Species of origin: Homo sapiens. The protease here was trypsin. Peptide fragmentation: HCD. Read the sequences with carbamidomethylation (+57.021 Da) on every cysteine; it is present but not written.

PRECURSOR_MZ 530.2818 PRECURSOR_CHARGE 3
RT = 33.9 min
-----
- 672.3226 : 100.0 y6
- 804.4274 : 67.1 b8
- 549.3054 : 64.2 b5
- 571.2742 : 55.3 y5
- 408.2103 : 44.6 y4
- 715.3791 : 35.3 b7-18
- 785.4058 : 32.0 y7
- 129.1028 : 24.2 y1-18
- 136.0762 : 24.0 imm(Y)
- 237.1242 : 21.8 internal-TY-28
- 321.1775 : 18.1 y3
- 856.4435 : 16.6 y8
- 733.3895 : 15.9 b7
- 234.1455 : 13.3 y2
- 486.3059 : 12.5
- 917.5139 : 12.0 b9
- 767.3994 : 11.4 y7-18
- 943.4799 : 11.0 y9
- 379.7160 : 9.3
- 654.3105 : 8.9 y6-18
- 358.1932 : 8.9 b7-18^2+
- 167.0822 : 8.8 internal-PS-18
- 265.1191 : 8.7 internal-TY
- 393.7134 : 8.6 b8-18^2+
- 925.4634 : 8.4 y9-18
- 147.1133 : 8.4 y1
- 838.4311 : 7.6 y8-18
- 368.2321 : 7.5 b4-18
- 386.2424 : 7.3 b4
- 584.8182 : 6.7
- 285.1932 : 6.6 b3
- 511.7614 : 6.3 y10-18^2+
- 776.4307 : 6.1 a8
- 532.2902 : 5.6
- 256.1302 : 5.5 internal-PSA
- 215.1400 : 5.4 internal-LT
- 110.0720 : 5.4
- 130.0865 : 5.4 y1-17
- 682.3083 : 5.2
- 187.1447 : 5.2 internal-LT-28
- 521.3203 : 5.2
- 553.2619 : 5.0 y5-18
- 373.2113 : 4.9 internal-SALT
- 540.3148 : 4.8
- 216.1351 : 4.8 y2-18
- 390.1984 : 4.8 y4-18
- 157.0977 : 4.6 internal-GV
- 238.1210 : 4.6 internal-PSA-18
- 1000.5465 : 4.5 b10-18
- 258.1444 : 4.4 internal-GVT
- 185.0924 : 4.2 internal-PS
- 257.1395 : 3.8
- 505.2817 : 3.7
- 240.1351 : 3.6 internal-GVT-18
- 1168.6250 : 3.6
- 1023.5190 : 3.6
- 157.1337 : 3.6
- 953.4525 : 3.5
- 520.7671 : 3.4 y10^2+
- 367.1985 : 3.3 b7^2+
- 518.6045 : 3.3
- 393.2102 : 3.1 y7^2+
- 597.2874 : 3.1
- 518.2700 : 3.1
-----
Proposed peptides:
- KGVTYPSALTYSSSK (secure)
PTMs: none; Theoretical neutral mass: 1587.8144 Da; Explained intensity: 90%; From protein: Vitrin (VIT, Q6UXI7); Position in protein: 142-156; Organism: Homo sapiens; Measured neutral mass: 1587.824 Da; Order not shown by the fragments: K1-V3